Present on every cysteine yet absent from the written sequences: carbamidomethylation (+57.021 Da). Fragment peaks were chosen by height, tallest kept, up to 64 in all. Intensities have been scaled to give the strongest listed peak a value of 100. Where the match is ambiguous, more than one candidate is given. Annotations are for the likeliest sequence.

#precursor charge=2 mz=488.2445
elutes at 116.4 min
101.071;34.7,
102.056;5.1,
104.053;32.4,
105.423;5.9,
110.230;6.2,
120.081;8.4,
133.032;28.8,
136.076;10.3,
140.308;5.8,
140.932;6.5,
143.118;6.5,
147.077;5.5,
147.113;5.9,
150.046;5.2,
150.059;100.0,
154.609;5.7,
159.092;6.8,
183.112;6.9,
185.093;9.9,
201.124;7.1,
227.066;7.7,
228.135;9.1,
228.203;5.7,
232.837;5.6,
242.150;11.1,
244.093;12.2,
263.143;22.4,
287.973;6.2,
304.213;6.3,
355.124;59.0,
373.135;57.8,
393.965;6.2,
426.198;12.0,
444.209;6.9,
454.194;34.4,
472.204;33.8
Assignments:
150.06 → y1
263.14 → y2
373.14 → b3
472.20 → b4
227.07 → b2-H2O
355.12 → b3-H2O
454.19 → b4-H2O
102.06 → a1
444.21 → a4
228.14 → int. QV
242.15 → int. IQ
244.09 → int. DQ
101.07 → immonium Q
104.05 → immonium M
Best match: EDQVIQLM, probability 98%
Modified residues: none
Chemical formula: C41H70N10O15S
Calculated mass: 974.4743 Da
Matched intensity: 71%
Source protein: Dolichyl-diphosphooligosaccharide--protein glycosyltransferase subunit 2 (RPN2, P04844)
Position in protein: 230-237
Protein's organism: Homo sapiens
Observed mass: 974.474 Da
Residues the ladder does not order: E1-Q3, I5-Q6

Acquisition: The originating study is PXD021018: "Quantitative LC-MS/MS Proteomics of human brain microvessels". Organism: Homo sapiens. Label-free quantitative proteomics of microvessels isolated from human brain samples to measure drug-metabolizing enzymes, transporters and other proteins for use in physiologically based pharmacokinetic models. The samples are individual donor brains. Sample details: material: brain microvessels; extract: tryptic peptides (FASP). The protein sample was treated with trypsin for digestion. How were the spectra acquired? On Q Exactive HF, using HCD.